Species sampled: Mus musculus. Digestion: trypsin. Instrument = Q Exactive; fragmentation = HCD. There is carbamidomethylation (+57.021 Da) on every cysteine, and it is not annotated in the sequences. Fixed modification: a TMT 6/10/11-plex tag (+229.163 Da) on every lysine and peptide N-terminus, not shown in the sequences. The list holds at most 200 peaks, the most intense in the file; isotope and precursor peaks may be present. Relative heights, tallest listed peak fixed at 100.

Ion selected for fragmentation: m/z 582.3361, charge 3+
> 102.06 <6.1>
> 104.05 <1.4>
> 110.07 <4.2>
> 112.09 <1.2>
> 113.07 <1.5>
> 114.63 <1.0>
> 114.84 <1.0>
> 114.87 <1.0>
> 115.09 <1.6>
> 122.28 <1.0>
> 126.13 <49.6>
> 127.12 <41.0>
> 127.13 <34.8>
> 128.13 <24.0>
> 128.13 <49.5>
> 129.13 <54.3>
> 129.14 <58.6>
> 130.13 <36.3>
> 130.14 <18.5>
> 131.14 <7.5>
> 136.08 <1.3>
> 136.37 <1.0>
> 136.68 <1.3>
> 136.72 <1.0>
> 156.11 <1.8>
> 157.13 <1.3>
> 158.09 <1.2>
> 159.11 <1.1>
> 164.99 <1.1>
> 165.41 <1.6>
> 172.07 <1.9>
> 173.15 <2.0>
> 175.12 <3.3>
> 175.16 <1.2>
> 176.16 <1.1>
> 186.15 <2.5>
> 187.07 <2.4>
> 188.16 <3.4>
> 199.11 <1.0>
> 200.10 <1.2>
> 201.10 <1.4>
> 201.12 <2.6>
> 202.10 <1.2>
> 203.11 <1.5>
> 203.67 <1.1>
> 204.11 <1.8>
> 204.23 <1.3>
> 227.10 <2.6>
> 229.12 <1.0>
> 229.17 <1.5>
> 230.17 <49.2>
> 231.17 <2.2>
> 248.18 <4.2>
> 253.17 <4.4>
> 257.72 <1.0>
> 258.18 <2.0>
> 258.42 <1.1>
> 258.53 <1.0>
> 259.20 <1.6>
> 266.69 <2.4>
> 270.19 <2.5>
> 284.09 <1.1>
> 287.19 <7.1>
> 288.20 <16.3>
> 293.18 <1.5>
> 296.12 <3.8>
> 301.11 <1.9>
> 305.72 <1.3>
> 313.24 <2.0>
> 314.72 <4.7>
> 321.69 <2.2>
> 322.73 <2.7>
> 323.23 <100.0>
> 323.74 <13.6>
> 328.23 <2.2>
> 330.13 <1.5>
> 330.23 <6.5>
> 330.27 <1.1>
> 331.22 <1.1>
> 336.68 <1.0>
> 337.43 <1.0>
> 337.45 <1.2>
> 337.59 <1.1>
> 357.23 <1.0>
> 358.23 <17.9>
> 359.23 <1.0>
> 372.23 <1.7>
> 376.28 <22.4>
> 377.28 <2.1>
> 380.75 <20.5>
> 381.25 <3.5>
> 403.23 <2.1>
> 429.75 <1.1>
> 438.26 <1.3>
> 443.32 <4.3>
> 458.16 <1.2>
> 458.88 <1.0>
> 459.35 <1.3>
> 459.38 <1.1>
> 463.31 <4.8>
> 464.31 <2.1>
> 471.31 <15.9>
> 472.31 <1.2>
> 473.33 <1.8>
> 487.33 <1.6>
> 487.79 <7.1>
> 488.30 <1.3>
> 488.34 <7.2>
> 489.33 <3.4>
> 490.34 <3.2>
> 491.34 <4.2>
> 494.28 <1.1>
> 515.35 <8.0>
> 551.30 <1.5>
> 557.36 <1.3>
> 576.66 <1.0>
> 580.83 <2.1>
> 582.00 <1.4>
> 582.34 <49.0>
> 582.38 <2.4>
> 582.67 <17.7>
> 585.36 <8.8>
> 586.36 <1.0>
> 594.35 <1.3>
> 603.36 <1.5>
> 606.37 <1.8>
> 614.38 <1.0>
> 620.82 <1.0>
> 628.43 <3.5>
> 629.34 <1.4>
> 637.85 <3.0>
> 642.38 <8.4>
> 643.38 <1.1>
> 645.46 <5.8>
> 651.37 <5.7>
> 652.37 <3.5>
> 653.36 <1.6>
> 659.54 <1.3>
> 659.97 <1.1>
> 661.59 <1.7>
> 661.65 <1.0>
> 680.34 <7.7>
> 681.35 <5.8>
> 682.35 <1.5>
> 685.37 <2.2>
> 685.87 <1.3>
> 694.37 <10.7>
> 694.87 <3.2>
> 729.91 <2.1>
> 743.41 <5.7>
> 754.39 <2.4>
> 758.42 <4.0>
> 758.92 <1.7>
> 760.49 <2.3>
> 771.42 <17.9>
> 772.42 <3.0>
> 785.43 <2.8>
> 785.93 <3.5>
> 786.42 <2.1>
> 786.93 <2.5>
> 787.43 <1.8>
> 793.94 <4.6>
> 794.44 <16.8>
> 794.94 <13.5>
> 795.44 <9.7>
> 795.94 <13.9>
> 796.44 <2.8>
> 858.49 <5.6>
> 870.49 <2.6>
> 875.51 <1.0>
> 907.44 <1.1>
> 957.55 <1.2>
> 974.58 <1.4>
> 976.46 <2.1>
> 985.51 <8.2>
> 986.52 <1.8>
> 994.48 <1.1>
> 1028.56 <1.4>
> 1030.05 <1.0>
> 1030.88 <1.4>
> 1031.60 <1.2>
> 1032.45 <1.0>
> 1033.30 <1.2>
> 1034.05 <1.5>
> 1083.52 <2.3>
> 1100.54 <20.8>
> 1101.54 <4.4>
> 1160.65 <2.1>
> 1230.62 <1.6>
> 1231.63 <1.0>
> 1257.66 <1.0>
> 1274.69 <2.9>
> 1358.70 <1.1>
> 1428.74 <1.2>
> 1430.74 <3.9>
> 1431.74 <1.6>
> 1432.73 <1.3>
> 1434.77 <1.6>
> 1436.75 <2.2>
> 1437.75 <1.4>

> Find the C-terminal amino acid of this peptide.
Lysine (K)

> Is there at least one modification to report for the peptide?
No, none.

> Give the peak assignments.
102.06 = imm(E), 112.09 = imm(R-NH3), 126.13 = reporter ion, 127.12 = reporter ion, 127.13 = reporter ion, 128.13 = reporter ion, 128.13 = reporter ion, 129.13 = reporter ion, 129.14 = reporter ion, 130.13 = reporter ion, 130.14 = reporter ion, 131.14 = reporter ion, 172.07 = int(NG), 187.07 = int(GE), 201.12 = int(EV-CO), 229.12 = int(EV), 230.17 = tag ion, 231.17 = tag ion isotope, 258.18 = y2-NH3²⁺, 259.20 = a1, 266.69 = y2²⁺, 270.19 = int(LR), 287.19 = b1, 301.11 = int(NGE), 314.72 = y3-NH3²⁺, 323.23 = y3²⁺, 323.74 = y3²⁺ isotope, 330.13 = int(VDD), 330.23 = a2, 358.23 = b2, 359.23 = b2 isotope, 372.23 = y4-NH3²⁺, 376.28 = y1, 377.28 = y1 isotope, 380.75 = y4²⁺, 381.25 = y4²⁺ isotope, 429.75 = y5-NH3²⁺, 438.26 = y5²⁺, 443.32 = a3, 471.31 = b3, 472.31 = b3 isotope, 487.79 = y6²⁺, 488.30 = y6²⁺ isotope, 515.35 = y2-NH3, 557.36 = a4, 576.66 = precursor-NH3³⁺, 582.34 = precursor³⁺, 582.67 = precursor³⁺ isotope, 585.36 = b4, 586.36 = b4 isotope, 614.38 = a5, 628.43 = y3-NH3, 629.34 = y9-NH3²⁺, 637.85 = y9²⁺, 642.38 = b5, 643.38 = b5 isotope, 645.46 = y3, 685.37 = b11²⁺, 685.87 = b11²⁺ isotope, 729.91 = y11²⁺, 754.39 = b6-NH3, 760.49 = y4, 771.42 = b6, 772.42 = b6 isotope, 858.49 = y5-NH3, 870.49 = b7, 875.51 = y5, 957.55 = y6-NH3, 974.58 = y6, 985.51 = b8, 986.52 = b8 isotope, 1083.52 = b9-NH3, 1100.54 = b9, 1101.54 = b9 isotope, 1160.65 = y8, 1257.66 = y9-NH3, 1274.69 = y9

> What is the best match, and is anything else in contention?
GAINGEVDDLRK
Estimated probability: 0.99
Apparently also in the isolation window: TYGEPESVGMSK/3 at m/z 581.64, with 463.31 = y2, 494.28 = b2, 551.30 = b3, 594.35 = y3, 651.37 = y4, 680.34 = b4